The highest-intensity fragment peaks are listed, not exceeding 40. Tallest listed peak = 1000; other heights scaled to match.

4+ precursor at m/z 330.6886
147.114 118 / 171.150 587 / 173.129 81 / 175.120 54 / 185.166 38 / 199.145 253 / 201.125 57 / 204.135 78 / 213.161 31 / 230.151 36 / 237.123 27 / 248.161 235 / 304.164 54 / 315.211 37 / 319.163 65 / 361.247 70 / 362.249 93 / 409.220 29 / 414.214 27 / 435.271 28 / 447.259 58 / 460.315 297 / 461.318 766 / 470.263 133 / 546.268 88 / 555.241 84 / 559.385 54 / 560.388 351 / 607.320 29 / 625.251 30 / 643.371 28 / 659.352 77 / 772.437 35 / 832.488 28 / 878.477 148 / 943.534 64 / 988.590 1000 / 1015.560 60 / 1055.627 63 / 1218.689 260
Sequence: TYRPELIKDGK
Confidence: high, 90%
Modified residues: none
Elemental formula: C59H98N16O18
Calculated mass: 1318.7245 Da
Precursor mass error: +0.6 ppm
Share of listed intensity explained: 12%
From protein: D-aminoacyl-tRNA deacylase 1 (DTD1, Q8TEA8)
Protein positions: 116-126
Species: Homo sapiens
Order not fixed by the main ion series: R3-I7
Fragment annotation:
147.114 → y1
204.135 → y2
237.123 → a2
319.163 → y3
447.259 → y4
1055.627 → y9
1218.689 → y10

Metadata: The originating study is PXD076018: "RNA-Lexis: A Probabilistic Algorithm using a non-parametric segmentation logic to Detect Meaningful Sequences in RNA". Material from Homo sapiens was analysed. The digesting enzyme was trypsin. The experiment used Orbitrap Exploris 480 as its mass spectrometer. Where isotope peaks gave a fragment's charge, it was converted to its singly charged m/z.